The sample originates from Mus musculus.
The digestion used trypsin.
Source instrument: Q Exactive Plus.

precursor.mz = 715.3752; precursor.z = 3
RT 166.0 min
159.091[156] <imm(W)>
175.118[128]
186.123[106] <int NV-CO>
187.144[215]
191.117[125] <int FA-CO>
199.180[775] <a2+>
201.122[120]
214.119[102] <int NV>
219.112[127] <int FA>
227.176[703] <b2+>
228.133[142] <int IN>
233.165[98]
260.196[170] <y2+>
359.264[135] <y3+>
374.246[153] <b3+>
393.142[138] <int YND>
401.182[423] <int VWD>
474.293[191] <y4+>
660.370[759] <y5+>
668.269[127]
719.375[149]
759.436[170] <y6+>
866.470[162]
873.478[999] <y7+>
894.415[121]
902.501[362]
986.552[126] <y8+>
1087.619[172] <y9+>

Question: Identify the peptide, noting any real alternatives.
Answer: LLFAGYNDYTINVWDVLK, 0.99

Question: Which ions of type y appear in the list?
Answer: y2, y3, y4, y5, y6, y7, y8 and y9.

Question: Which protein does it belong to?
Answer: Guanine nucleotide-binding protein subunit beta-5 (Gnb5, P62881), residues 339 to 356.

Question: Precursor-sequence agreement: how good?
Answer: Calc. m/z 715.3736, error +2.2 ppm.

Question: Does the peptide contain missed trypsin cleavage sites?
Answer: No missed sites.